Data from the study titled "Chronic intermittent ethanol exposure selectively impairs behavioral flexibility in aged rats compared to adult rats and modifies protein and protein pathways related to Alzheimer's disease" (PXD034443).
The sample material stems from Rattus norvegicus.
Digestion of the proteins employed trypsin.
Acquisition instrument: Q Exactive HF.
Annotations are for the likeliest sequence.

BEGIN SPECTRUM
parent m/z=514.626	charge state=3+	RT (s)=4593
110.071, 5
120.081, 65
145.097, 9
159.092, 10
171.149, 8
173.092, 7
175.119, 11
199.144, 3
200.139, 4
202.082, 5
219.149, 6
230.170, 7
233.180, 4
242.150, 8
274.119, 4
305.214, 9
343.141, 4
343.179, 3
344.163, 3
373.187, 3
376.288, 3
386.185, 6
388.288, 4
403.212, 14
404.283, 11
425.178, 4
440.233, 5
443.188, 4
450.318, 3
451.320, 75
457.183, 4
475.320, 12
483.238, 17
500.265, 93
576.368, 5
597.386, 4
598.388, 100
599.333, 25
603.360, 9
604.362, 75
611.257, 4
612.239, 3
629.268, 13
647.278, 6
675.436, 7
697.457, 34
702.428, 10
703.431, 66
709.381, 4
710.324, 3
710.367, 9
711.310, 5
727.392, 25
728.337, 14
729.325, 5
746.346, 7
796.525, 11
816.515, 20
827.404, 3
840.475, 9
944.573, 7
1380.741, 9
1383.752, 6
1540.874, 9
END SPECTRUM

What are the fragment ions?
ion	m/z
y2	598.388
y1	451.320
Imm-F	120.081
y3	697.457
b7-18	728.337
b6-18	629.268
y4	796.525
Imm-W	159.092
a2	145.097
tag ion	305.214
int VV-28	171.149
b2	173.092
b7	746.346
b6	647.278
int NS	202.082
b7-17	729.325
b5-18	443.188
int SW	274.119
b8-18	827.404
int VV	199.144
int SWV	373.187

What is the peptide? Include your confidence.
ATNSSWVVVFK(+304.21)
Estimated confidence: firm, 99%